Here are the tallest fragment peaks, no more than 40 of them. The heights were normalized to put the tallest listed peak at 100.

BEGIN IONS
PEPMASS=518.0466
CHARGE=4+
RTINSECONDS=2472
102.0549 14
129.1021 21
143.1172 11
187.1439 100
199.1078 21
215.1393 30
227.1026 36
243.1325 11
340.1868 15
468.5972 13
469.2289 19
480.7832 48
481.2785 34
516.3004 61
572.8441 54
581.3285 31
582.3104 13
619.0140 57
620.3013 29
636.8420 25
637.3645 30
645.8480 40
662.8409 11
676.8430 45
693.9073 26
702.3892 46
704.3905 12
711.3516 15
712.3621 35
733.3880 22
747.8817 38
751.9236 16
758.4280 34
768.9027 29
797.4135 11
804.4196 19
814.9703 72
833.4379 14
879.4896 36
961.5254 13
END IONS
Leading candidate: TLPELELELASLTEKARR (prob. 0.99)
Mods: none
Precursor error: +2.2 ppm
Bonds covered: 9 of 17
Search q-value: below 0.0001
From protein: Dihydrolipoyllysine-residue succinyltransferase (Amuc_1692, B2UM66)
Position in protein: 252-269
Species: Akkermansia muciniphila
Precursor neutral mass: 2068.157 Da
Stretches of unproven order: T1-L2, S11-R18
Fragment ions: {"102.0549": "immonium E", "187.1439": "a2", "199.1078": "internal-PE-CO", "215.1393": "b2", "227.1026": "internal-PE", "243.1325": "internal-EL", "340.1868": "internal-LPE", "469.2289": "internal-PELE", "480.7832": "y8 2+", "516.3004": "y9 2+", "572.8441": "y10 2+", "582.3104": "internal-PELEL", "619.0140": "y16 3+", "637.3645": "y11 2+", "693.9073": "y12 2+", "711.3516": "internal-PELELE", "758.4280": "y13 2+", "814.9703": "y14 2+", "879.4896": "y15 2+"}

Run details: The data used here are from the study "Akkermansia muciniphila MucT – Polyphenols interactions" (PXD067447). The sample analysed here came from Akkermansia muciniphila ATCC BAA-835. Experimental condition: strain: MucT (ATCC BAA-835); material: cells; medium: basal medium; treatment: vehicle control; time: 21 h. The proteins had been digested by trypsin. Instrument used: Orbitrap Exploris 480. Fragmentation used: HCD.